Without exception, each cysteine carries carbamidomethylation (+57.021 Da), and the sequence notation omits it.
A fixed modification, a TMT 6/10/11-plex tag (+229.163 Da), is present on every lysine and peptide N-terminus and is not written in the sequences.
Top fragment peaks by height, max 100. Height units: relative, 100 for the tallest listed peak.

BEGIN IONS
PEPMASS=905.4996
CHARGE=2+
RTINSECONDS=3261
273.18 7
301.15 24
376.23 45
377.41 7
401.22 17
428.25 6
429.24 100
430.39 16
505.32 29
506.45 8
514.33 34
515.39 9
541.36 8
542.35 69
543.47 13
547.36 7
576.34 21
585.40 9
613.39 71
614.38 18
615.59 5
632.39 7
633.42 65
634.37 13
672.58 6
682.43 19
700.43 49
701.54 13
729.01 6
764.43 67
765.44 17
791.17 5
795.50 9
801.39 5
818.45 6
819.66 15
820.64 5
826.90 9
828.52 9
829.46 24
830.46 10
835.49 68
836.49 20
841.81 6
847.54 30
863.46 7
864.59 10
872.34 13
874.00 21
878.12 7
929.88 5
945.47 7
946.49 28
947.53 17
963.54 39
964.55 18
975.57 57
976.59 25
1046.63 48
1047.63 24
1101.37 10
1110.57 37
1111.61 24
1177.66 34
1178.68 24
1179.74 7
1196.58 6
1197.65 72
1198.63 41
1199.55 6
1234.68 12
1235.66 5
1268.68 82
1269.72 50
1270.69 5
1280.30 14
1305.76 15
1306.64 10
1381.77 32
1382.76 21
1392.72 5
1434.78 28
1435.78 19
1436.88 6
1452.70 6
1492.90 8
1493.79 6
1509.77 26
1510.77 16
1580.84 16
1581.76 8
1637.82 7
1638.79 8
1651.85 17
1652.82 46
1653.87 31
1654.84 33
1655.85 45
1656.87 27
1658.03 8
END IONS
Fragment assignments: 273.18: a1; 301.15: b1; 376.23: y1; 377.41: y1 isotope; 401.22: a2; 429.24: b2; 430.39: b2 isotope; 505.32: y2; 506.45: y2 isotope; 514.33: a3; 542.35: b3; 543.47: b3 isotope; 576.34: y3; 585.40: a4; 613.39: b4; 614.38: b4 isotope; 633.42: y4; 634.37: y4 isotope; 672.58: a5; 682.43: b5-18; 700.43: b5; 701.54: b5 isotope; 764.43: y5; 765.44: y5 isotope; 818.45: y6-17; 829.46: b6-18; 835.49: y6; 836.49: y6 isotope; 847.54: b6; 945.47: y7-18; 946.49: y7-17; 947.53: y7-17 isotope; 963.54: y7; 964.55: y7 isotope; 975.57: b7; 976.59: b7 isotope; 1046.63: b8; 1047.63: b8 isotope; 1110.57: y8; 1111.61: y8 isotope; 1177.66: b9; 1178.68: b9 isotope; 1197.65: y9; 1198.63: y9 isotope; 1234.68: b10; 1235.66: b10 isotope; 1268.68: y10; 1269.72: y10 isotope; 1305.76: b11; 1306.64: b11 isotope; 1381.77: y11; 1382.76: y11 isotope; 1434.78: b12; 1435.78: b12 isotope; 1492.90: y12-17; 1493.79: y12-17 isotope; 1509.77: y12; 1510.77: y12 isotope
Sequence: AQIASFQAMGAEK
Confidence: 0.99
Also possible: none
Modified residues: only the fixed ones; Molecular formula: C74[13C]8H134N18[15N]2O23S; Calculated mass: 1808.9860 Da; Explained intensity: 77%; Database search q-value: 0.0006; Source protein: Thioredoxin domain-containing protein (PECAL_3P21060, A0A8J2WY28); Position in protein: 137-149

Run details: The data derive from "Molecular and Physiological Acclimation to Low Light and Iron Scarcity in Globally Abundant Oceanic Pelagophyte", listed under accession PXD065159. The sample was prepared from Pelagomonas calceolata. Recorded for this sample: strain: CCMP1756; material: cells; medium: Aquil synthetic seawater; mixed conditions: iron replete, deplete and resupply at high and low light, day and night, plus pooled reference; fraction: 4. Protein digestion was performed with trypsin. Fragment spectra were generated by CID and measured on LTQ Orbitrap Velos. Fragment m/z values are accurate only to about 0.5.